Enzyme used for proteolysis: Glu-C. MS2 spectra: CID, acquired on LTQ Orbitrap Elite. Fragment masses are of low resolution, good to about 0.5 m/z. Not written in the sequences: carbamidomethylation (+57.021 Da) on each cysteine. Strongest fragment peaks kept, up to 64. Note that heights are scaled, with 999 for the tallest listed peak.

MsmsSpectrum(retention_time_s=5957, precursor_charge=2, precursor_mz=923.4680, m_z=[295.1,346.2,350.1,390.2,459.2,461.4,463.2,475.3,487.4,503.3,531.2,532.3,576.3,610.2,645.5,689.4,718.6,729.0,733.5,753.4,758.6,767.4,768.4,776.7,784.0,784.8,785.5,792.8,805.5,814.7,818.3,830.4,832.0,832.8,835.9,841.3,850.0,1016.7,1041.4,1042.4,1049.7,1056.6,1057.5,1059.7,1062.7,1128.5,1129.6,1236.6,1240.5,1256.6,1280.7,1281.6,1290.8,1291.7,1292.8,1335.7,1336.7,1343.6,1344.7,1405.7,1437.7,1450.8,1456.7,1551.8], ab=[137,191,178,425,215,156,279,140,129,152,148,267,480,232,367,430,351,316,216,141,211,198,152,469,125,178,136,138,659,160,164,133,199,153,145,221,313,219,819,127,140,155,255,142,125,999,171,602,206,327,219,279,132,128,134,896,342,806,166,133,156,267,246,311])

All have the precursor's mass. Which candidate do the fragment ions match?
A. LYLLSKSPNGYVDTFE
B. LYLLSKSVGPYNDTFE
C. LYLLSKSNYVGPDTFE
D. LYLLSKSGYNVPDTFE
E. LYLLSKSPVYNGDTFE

Chosen: A (LYLLSKSPNGYVDTFE).

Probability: 99%
Annotated peaks:
y2	295.1
y5	610.2
y7	830.4
y9	1041.4
y10	1128.5
y11	1256.6
y12	1343.6
y13	1456.7
y13 2+	729.0
y14 2+	785.5
b3	390.2
b4	503.3
b6	718.6
b7	805.5
b11	1236.6
b12	1335.7
b13	1450.8
b14	1551.8
b15 2+	850.0
b10-NH3	1056.6
a4	475.3
y9 isotope	1042.4
y10 isotope	1129.6
b12 isotope	1336.7
y12 isotope	1344.7